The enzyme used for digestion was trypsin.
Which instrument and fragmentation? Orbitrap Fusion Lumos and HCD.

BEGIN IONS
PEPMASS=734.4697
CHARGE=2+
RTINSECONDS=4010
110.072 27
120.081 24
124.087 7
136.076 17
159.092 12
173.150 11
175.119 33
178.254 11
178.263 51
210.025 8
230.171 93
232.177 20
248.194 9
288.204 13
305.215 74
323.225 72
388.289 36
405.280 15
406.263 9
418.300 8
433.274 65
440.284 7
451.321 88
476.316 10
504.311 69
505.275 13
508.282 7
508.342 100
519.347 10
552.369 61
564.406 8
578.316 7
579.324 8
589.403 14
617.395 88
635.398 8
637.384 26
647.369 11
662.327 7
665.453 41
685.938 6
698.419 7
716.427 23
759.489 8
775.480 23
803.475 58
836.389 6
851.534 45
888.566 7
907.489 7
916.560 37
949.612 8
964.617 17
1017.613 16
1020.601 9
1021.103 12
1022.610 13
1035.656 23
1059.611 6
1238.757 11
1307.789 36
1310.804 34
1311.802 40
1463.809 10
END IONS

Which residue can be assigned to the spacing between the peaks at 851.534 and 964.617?
The separation is 113.083, consistent with leucine or isoleucine (L/I) at residue mass 113.084.

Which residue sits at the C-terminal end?
Lysine, symbol K.

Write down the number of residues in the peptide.
Length: 7 residues.

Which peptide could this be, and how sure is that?
(+304.21)-QALWLTK(+304.21) - 90%

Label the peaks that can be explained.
[(451.321, "y1"), (552.369, "y2"), (665.453, "y3"), (851.534, "y4"), (964.617, "y5"), (1035.656, "y6"), (433.274, "b1"), (504.311, "b2"), (617.395, "b3"), (803.475, "b4"), (916.560, "b5"), (1017.613, "b6"), (405.280, "a1"), (476.316, "a2"), (589.403, "a3"), (775.480, "a4"), (888.566, "a5"), (159.092, "imm. W"), (305.215, "cleaved tag")]